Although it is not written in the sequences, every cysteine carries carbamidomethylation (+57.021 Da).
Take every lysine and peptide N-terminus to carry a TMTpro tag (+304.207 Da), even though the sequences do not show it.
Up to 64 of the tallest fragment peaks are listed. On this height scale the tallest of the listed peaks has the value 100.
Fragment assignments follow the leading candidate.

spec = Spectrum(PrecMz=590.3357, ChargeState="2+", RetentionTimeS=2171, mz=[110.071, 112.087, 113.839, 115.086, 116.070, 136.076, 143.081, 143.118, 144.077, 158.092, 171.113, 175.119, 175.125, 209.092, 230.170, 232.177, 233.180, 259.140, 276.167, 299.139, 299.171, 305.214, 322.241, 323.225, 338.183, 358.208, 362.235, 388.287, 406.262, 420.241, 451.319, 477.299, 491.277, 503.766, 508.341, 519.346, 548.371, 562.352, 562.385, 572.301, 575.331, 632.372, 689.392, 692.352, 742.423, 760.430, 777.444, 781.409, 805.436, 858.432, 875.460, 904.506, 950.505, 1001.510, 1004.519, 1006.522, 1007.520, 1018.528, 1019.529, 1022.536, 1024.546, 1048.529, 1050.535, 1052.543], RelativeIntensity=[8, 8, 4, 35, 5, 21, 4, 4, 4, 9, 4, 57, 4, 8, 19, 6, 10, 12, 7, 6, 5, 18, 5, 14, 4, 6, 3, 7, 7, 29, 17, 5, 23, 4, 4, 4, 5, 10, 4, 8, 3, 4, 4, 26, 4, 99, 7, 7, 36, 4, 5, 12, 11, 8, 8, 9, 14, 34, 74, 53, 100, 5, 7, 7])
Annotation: 175.119 y(1) | 276.167 y(2) | 632.372 y(6) | 689.392 y(7) | 760.430 y(8) | 420.241 b(1) | 491.277 b(2) | 692.352 b(5) | 805.436 b(6) | 904.506 b(7) | 158.092 y(1)-NH3 | 259.140 y(2)-NH3 | 358.208 y(3)-NH3 | 742.423 y(8)-H2O | 777.444 a(6) | 112.087 imm(R-NH3) | 305.214 whole tag
Likeliest peptide: DAGSGLVTR (secure, 99%)
Mass error: -1.0 ppm; Bonds covered: 7 of 8; Source protein: Chitobiosyldiphosphodolichol beta-mannosyltransferase (ALG1, Q9BT22); Organism: Homo sapiens; Precursor neutral mass: 1178.657 Da; Order taken from the database: S4-G5

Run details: Sample organism: Homo sapiens. Enzyme used for proteolysis: trypsin. Run on Orbitrap Exploris 480, fragmented with HCD.